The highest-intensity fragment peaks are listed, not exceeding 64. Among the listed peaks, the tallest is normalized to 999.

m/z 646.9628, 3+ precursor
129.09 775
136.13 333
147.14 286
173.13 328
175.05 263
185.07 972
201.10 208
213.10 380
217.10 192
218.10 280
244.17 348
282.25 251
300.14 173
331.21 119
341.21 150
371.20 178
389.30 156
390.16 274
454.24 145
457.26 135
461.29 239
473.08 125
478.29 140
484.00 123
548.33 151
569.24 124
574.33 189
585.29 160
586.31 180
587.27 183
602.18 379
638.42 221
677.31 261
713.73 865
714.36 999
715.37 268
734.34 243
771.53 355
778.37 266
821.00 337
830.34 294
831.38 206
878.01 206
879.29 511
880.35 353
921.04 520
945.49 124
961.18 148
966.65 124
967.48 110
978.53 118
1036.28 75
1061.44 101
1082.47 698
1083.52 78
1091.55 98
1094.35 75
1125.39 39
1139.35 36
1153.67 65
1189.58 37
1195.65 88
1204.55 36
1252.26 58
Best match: EVKDDDQMVTTCIAGDAK
Estimated confidence: 99%
Could also be: -
Formula: C78H131N21O32S2
Theoretical neutral mass: 1937.8710 Da
Precursor error: -2.3 ppm
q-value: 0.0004
Organism: Xenopus laevis
Measured neutral mass: 1937.867 Da
Fragment assignments: 129.09 is y1-18 | 147.14 is y1 | 201.10 is a2 or y2-17 | 218.10 is y2 | 390.16 is y4 | 454.24 is b4-18 | 461.29 is y5 | 569.24 is b5-18 | 574.33 is y6 | 587.27 is b5 | 677.31 is y7 | 734.34 is y14^2 | 778.37 is y8 | 830.34 is b7 | 879.29 is y9 | 880.35 is y9+i | 978.53 is y10 | 1091.55 is y11-18

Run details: This one is from Xenopus laevis. Sample conditions: material: egg extract; extract: biotinylated H3.3 N-terminal tail peptide pull-down, streptavidin beads. Peptides were generated by digestion with trypsin. The peptide ions were fragmented by HCD; the mass spectrometer was Orbitrap Fusion. Expect fragment mass errors of up to 0.5 m/z.